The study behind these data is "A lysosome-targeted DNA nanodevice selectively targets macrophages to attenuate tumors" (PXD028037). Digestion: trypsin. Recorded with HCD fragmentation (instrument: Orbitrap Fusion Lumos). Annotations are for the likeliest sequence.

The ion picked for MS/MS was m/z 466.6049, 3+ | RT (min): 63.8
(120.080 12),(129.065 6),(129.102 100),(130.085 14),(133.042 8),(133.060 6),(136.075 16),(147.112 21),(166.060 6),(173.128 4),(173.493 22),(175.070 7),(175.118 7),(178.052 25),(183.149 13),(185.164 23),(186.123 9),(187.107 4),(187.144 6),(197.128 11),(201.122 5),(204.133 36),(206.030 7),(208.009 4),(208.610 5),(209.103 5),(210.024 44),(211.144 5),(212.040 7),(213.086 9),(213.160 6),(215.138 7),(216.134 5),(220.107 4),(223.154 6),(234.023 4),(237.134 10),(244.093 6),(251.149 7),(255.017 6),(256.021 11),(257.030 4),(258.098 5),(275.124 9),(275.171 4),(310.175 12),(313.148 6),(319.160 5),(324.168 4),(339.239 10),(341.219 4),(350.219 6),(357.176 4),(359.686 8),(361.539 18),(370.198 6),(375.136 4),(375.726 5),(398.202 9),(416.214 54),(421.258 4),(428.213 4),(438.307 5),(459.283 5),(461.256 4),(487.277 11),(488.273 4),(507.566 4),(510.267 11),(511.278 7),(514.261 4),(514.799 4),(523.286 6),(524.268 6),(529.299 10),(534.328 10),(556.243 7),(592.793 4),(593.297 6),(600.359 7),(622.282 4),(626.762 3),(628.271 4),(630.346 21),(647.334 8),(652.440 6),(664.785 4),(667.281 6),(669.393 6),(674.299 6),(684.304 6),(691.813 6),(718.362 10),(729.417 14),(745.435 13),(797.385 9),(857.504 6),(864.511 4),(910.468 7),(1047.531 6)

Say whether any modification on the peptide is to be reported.
Negative.

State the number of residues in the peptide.
Number of residues: 13.

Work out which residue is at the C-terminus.
That is lysine (K).

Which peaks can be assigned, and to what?
y1 +K 147.11, y2 +G 204.13, y3 +D 319.16, y4 +P 416.21, y4(2+) 208.61, y5 +L 529.30, y6 +T 630.35, y7 +V 729.42, y8 +K 857.50, y10(2+) +PI 534.33, b4 428.21, b6 +IK 669.39, y1-H2O 129.10, y1-NH3 130.09, y2-H2O 186.12, y2-NH3 187.11, y4-H2O 398.20, y5-H2O 511.28, b3-H2O 313.15, b5-H2O 523.29, b5-NH3 524.27, b7-H2O(2+) 375.73, a2 175.07, int(KPI) 339.24, int(PIKV) 438.31, int(PIKVTL) 652.44

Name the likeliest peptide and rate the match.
{"DSKPIKVTLPDGK": "99%"}
Another precursor seems to contribute: LVHHILQDMYK (3+), giving b2 213.16, y2 310.18, b3 350.22, b4 487.28, y4 556.24, b5 600.36, y5 684.30, y6 797.39, y7 910.47, y8 1047.53